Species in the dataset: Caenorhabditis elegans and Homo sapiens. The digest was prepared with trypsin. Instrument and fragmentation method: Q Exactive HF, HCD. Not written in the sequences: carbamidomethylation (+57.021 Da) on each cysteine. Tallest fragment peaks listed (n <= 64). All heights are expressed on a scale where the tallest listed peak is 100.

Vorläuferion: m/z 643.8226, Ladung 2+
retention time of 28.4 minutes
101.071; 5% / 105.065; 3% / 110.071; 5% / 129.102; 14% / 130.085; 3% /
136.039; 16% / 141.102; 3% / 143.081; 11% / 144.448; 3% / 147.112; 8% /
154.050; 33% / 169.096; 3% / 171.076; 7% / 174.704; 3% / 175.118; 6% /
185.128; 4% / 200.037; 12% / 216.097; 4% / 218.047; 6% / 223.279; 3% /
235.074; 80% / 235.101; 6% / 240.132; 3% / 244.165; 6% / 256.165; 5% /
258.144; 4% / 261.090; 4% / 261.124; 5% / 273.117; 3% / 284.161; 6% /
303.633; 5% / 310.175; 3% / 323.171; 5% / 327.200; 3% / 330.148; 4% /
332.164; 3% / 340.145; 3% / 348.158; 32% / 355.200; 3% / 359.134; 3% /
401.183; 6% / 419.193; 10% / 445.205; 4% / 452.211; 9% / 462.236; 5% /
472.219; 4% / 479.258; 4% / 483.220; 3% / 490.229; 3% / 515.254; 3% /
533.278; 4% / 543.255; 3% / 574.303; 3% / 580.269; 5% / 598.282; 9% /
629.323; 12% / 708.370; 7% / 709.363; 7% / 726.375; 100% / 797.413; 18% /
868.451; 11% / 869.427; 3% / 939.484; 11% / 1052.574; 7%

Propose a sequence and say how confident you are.
1. SM[+15.9949]LAAAPPQEQK (99%)

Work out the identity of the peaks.
101.071 is Q immonium, 129.102 is y1-18, 130.085 is y1-17, 141.102 is int AP-28, 143.081 is int AA, 147.112 is y1, 169.096 is int AP, 171.076 is b2-64, 185.128 is int LA, 235.074 is b2, 240.132 is int AAP, 256.165 is int LAA, 258.144 is y2-17, 261.124 is int M[+15.9949]L, 284.161 is b3-64, 323.171 is int PPQ, 327.200 is int LAAA, 330.148 is b3-18, 332.164 is int M[+15.9949]LA, 348.158 is b3, 401.183 is b4-18, 419.193 is b4, 452.211 is int PPQE, 462.236 is a5, 472.219 is b5-18, 483.220 is int PQEQ, 490.229 is b5, 543.255 is b6-18, 580.269 is int PPQEQ, 629.323 is y5, 708.370 is y6-18, 726.375 is y6, 797.413 is y7, 868.451 is y8, 939.484 is y9, 1052.574 is y10

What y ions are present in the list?
y1, y5, y6, y7, y8, y9 and y10.

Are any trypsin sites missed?
No.

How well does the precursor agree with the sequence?
Referenced to the computed m/z of 643.8241, the error is -2.3 ppm.